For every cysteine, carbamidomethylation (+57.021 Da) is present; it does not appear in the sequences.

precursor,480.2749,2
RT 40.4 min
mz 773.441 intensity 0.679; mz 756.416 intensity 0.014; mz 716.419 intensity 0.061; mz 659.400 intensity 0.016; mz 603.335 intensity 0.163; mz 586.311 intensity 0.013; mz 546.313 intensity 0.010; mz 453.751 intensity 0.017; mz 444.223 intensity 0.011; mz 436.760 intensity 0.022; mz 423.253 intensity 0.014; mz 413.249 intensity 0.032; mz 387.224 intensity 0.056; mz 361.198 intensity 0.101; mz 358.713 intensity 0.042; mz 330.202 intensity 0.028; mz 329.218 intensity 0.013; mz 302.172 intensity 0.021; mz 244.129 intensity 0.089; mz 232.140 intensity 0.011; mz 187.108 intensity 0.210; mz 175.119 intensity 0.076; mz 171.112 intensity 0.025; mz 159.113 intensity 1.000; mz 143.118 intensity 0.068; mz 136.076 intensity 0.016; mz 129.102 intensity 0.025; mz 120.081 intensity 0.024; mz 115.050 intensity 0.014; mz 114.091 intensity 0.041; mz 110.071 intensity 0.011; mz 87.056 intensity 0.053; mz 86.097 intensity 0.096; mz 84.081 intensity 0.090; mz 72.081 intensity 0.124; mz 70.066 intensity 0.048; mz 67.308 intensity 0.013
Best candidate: SVGLK(+114.04)WR
Assignment confidence: 0.99
Mods: a diglycine remnant of ubiquitin on K5; Molecular formula: C43H70N14O11; Monoisotopic mass: 958.5348 Da; Precursor error: +0.4 ppm; Share of listed intensity explained: 86%; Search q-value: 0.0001; Protein: Tumor necrosis factor receptor type 1-associated DEATH domain protein (Tradd, Q3U0V2); Location: 223-229; Protein's organism: Mus musculus; Observed mass: 958.535 Da
Assigned peaks:
72.081 imm V
86.097 imm L/I
143.118 int GL-CO
159.113 a2
171.112 int GL
175.119 y1
187.108 b2
244.129 b3
358.713 y4++
361.198 y2
387.224 y5++
413.249 int GLK(+114.04)
436.760 y6++
586.311 y3-NH3
603.335 y3
716.419 y4
756.416 y5-NH3
773.441 y5

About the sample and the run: Sampled organism(s): Mus musculus. Sample details: material: macrophages; treatment: lipopolysaccharide; extract: K-ε-GG ubiquitin remnant peptide enrichment. Enzymatic digestion was performed using trypsin. The instrument was Q Exactive, and the fragmentation method was HCD.